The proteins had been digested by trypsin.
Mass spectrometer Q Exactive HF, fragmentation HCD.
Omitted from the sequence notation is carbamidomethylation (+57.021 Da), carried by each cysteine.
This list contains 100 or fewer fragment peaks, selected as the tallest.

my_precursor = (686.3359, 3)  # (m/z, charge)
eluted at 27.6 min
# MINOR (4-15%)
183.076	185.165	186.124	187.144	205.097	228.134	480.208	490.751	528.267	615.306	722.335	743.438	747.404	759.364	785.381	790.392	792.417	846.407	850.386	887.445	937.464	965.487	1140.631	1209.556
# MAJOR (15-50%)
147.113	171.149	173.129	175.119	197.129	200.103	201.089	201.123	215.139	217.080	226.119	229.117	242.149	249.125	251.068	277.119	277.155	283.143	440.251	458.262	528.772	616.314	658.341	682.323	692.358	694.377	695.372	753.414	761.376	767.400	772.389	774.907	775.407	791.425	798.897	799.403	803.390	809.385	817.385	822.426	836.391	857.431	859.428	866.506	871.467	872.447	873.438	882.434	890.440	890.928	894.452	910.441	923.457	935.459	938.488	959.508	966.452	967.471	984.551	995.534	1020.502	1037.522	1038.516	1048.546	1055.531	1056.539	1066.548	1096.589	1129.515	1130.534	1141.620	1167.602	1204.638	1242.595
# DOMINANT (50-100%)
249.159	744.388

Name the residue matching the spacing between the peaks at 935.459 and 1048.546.
The peaks are 113.087 apart, matching leucine or isoleucine (L/I) with residue mass 113.084.

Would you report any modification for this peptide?
Yes. Mods: oxidation on M17.

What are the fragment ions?
147.113 (y1 +K), 480.208 (y4 +GEM(ox)), 836.391 (y7 +NNK), 935.459 (y8 +V), 1048.546 (y9 +I), 1204.638 (y11 +GV), 890.928 (y16++), 277.155 (b2 +IY), 882.434 (b16++), 277.119 (y2-NH3), 772.389 (y7-CH4SO), 871.467 (y8-CH4SO), 984.551 (y9-CH4SO), 1140.631 (y11-CH4SO), 249.159 (a2), 228.134 (int. AGV)

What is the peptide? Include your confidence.
IYFEDNAGVIVNNKGEM(ox)K [99%]

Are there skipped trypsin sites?
1 (after K14).